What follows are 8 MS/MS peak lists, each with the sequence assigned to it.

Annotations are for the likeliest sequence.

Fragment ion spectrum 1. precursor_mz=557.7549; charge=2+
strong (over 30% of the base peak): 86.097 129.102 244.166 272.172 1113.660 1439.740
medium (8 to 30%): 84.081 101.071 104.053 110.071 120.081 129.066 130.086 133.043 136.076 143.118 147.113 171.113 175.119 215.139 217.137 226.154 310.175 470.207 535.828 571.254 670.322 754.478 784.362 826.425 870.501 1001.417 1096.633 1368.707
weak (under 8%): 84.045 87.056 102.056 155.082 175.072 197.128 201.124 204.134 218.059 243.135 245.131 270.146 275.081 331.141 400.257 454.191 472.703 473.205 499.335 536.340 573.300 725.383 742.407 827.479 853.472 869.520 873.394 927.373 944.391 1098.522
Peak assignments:
147.113	y1 +K
310.175	y2 +Y
470.207	y3 +C(+57.02)
571.254	y4 +T
670.322	y5 +V
784.362	y6 +N
944.391	y7 +C(+57.02)
472.703	y7(2+)
1001.417	y8 +G
171.113	b2 +LG
331.141	b3 +C(+57.02)
129.102	y1-H2O
130.086	y1-NH3
927.373	y7-NH3
143.118	a2
84.081	immonium K-NH3
86.097	immonium L/I
87.056	immonium N
133.043	immonium C(cam)
136.076	immonium Y
473.205	y7(2+) 13C
Interpretation: LGC(+57.02)NVTC(+57.02)YK (prob. 99%)
Chemical formula: C46H75N13O15S2 | Cleavages seen: 8 of 8

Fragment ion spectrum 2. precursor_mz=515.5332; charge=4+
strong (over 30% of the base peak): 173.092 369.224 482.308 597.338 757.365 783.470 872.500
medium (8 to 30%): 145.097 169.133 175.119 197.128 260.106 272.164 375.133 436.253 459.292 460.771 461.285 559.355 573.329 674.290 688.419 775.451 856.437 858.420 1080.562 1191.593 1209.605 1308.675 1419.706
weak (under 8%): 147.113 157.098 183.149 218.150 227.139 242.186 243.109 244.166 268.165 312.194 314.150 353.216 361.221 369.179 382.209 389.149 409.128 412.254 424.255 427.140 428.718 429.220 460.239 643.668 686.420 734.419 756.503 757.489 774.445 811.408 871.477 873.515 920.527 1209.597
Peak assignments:
147.113	y1 +K
218.150	y2 +A
573.329	y5 +LNQ
686.420	y6 +L
783.470	y7 +P
920.527	y8 +H
460.771	y8(2+)
1080.562	y9 +C(+57.02)
1209.605	y10 +E
1308.675	y11 +V
811.408	y14(2+) +ANQ
242.186	b2 +IK
312.194	b6(2+)
1191.593	y10-H2O
1419.706	y12-NH3
734.419	b7-NH3
268.165	int PVA
382.209	int PVAN
389.149	int VEC(+57.02)
409.128	int EC(+57.02)H-H2O
427.140	int EC(+57.02)H
461.285	int HPLL
Interpretation: IKPVANQVEC(+57.02)HPLLNQAK (prob. 98%)
Chemical formula: C90H151N27O26S | Cleavages seen: 12 of 17

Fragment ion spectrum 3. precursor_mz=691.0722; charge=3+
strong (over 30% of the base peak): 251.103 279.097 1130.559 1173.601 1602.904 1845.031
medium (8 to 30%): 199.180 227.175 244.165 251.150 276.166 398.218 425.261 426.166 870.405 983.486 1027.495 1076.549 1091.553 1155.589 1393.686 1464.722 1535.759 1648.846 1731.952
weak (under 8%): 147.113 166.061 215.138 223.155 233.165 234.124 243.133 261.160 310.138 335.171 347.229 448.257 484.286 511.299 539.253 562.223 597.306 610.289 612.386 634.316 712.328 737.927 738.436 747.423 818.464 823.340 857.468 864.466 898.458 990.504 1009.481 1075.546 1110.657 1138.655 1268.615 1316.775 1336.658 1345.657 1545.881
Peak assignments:
147.113	y1 +K
1316.775	y13
737.927	y15(2+) +GT
1545.881	y16 +A
1602.904	y17 +G
1731.952	y18 +E
1845.031	y19 +L
227.175	b2 +IL
857.468	y18-H2O(2+)
199.180	a2
Interpretation: ILLEGAGTSGVGHHIVLAAKK (prob. 90%)
Chemical formula: C93H159N27O26 | Cleavages seen: 7 of 20 | Protein match: UspA domain-containing protein (NEMVEDRAFT_v1g242153, A7S1A8)

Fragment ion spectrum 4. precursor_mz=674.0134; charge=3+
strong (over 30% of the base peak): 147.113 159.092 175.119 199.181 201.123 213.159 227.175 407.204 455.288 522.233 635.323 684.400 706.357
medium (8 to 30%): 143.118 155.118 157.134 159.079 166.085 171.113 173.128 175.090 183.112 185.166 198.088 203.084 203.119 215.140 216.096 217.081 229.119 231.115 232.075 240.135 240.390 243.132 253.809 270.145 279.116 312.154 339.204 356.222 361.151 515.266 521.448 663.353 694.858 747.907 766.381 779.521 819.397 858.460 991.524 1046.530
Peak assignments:
175.119	y1 +R
407.204	y3 +MT
522.233	y4 +D
635.323	y5 +L
706.357	y6 +A
227.175	b2 +II
356.222	b3 +E
455.288	b4 +V
199.181	a2
Interpretation: IIEVISSIADGSEALDMTR (prob. 90%)
Chemical formula: C85H146N22O32S | Cleavages seen: 8 of 18 | Protein match: Peptidase M16 C-terminal domain-containing protein (NEMVEDRAFT_v1g246739, A7SQB7)

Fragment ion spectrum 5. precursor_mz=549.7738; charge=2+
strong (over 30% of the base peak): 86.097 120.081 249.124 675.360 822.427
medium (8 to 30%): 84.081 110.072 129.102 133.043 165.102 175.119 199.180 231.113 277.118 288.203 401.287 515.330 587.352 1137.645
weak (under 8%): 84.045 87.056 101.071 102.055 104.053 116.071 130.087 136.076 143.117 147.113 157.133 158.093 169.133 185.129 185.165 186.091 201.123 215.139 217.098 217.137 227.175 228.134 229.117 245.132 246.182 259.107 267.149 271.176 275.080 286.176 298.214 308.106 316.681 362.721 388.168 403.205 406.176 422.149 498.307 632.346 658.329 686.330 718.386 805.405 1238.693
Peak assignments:
175.119	y1 +R
288.203	y2 +L
401.287	y3 +L
515.330	y4 +N
675.360	y5 +C(+57.02)
822.427	y6 +F
277.118	b2 +EF
158.093	y1-NH3
271.176	y2-NH3
498.307	y4-NH3
658.329	y5-NH3
805.405	y6-NH3
403.205	y6-NH3(2+)
259.107	b2-H2O
406.176	b3-H2O
102.055	a1
249.124	a2
199.180	int LL-CO
227.175	int LL
228.134	int NL
275.080	int C(+57.02)N
308.106	int FC(+57.02)
388.168	int C(+57.02)NL
422.149	int FC(+57.02)N
84.045	immonium E-H2O
86.097	immonium L/I
87.056	immonium N
120.081	immonium F
133.043	immonium C(cam)
Interpretation: EFFC(+57.02)NLLR (prob. 99%)
Chemical formula: C50H75N13O13S | Cleavages seen: 6 of 7 | Protein match: Glycine N-methyltransferase (NEMVEDRAFT_v1g173936, A7SSQ7)

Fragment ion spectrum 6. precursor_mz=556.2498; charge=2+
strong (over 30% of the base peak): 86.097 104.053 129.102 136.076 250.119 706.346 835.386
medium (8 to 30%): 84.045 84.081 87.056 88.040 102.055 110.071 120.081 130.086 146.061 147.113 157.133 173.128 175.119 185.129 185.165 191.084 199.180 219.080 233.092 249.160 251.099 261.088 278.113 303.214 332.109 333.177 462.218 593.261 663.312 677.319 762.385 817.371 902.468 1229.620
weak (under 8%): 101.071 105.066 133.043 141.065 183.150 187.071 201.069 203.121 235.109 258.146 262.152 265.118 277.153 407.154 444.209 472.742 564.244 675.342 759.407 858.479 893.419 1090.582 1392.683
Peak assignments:
147.113	y1 +K
564.244	y5
663.312	y6 +V
762.385	y7 +V
893.419	y8 +M
219.080	b2 +MS
129.102	y1-H2O
130.086	y1-NH3
201.069	b2-H2O
332.109	b3-H2O
191.084	a2
84.081	immonium K-NH3
88.040	immonium D
104.053	immonium M
133.043	immonium C(cam)
Interpretation: MSMVVC(+57.02)DAAK (prob. 99%)
Chemical formula: C44H78N12O15S3 | Cleavages seen: 5 of 9 | Protein match: Long-chain-fatty-acid--CoA ligase (NEMVEDRAFT_v1g239941, A7RQC0)

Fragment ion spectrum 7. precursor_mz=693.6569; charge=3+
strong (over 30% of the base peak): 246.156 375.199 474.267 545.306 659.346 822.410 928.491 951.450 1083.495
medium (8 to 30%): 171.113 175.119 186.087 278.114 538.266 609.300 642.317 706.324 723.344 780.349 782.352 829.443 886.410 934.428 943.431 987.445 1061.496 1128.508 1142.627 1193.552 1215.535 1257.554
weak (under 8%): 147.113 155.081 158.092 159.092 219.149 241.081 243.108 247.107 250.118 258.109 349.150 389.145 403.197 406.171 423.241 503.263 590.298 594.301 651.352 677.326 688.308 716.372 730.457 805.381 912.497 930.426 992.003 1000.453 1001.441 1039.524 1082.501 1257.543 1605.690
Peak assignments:
175.119	y1 +R
246.156	y2 +A
375.199	y3 +E
474.267	y4 +V
545.306	y5 +A
659.346	y6 +N
822.410	y7 +Y
951.450	y8 +E
1193.552	y11 +GGQ
423.241	b3 +KFF
538.266	b4 +D
609.300	b5 +A
723.344	b6 +N
886.410	b7 +Y
943.431	b8 +G
1000.453	b9 +G
1128.508	b10 +Q
1257.554	b11 +E
1605.690	b14 +YNA
158.092	y1-NH3
642.317	y6-NH3
805.381	y7-NH3
403.197	y7-NH3(2+)
934.428	y8-NH3
1061.496	y9-H2O
706.324	b6-NH3
171.113	int AV
186.087	int AN
243.108	int GGQ
250.118	int NY-CO
258.109	int QE
278.114	int NY
349.150	int ANY
406.171	int ANYG
Interpretation: KFFDANYGGQEYNAVEAR (prob. 99%)
Chemical formula: C93H131N25O30 | Cleavages seen: 15 of 17 | Protein match: Microtubule-associated protein RP/EB family member 1 (NEMVEDRAFT_v1g196354, A7RFB4)

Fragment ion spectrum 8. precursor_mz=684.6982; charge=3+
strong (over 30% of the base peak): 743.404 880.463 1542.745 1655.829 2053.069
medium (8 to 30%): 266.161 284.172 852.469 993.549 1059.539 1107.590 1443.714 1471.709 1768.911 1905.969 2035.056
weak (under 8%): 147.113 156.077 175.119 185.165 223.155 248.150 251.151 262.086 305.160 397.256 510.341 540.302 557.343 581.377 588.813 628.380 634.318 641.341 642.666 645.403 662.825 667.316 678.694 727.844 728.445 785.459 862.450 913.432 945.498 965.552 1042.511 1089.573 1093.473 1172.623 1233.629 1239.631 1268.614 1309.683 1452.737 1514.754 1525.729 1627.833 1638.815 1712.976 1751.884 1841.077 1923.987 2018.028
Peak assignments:
147.113	y1 +K
284.172	y2 +H
397.256	y3 +I
510.341	y4 +L
581.377	y5 +A
728.445	y6 +F
785.459	y7 +G
945.498	y8 +C(+57.02)
1059.539	y9 +N
1172.623	y10 +L
1309.683	y11 +H
557.343	b5
628.380	b6 +A
743.404	b7 +D
880.463	b8 +H
993.549	b9 +L
1107.590	b10 +N
634.318	b11(2+) +C(+57.02)
662.825	b12(2+) +G
1471.709	b13 +F
1542.745	b14 +A
1655.829	b15 +L
1768.911	b16 +I
1905.969	b17 +H
266.161	y2-H2O
1042.511	y9-NH3
862.450	b8-H2O
1089.573	b10-H2O
727.844	b13-NH3(2+)
1525.729	b14-NH3
1638.815	b15-NH3
1751.884	b16-NH3
852.469	a8
965.552	a9
1443.714	a13
1514.754	a14
1627.833	a15
678.694	parent-H2O(3+)
223.155	int HL-CO
251.151	int HL
Interpretation: RVTSIADHLNC(+57.02)GFALIHK (prob. 99%)
Chemical formula: C90H146N28O25S | Cleavages seen: 13 of 17 | Protein match: ribose-phosphate diphosphokinase (NEMVEDRAFT_v1g180130, A7RNC7)

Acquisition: The sample under study is from Nematostella vectensis. The digest was prepared with trypsin. Run on Q Exactive. Multiply charged fragments may be listed at their singly charged m/z, since the data were charge-deconvoluted.